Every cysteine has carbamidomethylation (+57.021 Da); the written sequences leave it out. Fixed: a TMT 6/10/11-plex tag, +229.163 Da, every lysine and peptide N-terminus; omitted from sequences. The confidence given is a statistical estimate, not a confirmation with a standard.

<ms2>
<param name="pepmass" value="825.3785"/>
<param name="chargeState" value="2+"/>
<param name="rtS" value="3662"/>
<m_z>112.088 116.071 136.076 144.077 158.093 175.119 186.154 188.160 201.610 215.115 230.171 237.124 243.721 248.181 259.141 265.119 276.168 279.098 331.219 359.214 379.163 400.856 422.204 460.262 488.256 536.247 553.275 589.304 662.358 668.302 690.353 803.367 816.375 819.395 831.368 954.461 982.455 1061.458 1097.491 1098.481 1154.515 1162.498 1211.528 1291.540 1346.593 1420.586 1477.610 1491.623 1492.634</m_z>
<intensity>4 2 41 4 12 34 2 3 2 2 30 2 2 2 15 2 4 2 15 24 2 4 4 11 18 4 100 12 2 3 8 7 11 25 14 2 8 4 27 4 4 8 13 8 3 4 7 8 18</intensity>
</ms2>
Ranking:
* EETTEYDGGYTR	0.99
Mods: only the fixed ones; Chemical formula: C67[13C]4H105N16[15N]O28; Precursor mass error: +0.3 ppm; Share of listed intensity explained: 86%; Backbone bonds with an ion: 11 of 11; Specificity: one end was not made by the enzyme; Residues whose order the peaks leave open: none
Identified fragments: 112.088: immonium R-NH3, 136.076: immonium Y, 158.093: y1-NH3, 175.119: y1, 230.171: intact tag, 237.124: internal-YT-CO, 259.141: y2-NH3, 265.119: internal-YT, 276.168: y2, 279.098: internal-YD, 331.219: a1, 359.214: b1, 379.163: internal-GGYT, 422.204: y3-NH3, 460.262: a2, 488.256: b2, 536.247: y5-NH3, 553.275: y5, 589.304: b3, 662.358: a4, 668.302: y6, 690.353: b4, 816.375: precursor-H2O²⁺, 819.395: b5, 831.368: y7, 954.461: a6, 982.455: b6, 1061.458: y9, 1097.491: b7, 1154.515: b8, 1162.498: y10, 1211.528: b9, 1291.540: y11

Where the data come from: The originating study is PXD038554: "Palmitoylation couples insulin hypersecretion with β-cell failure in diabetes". Derived from Mus musculus. The sample: material: pancreatic islets; extract: acyl-RAC palmitoylated protein enrichment. Digestion was done with trypsin. Measurements were performed with Q Exactive HF as the instrument.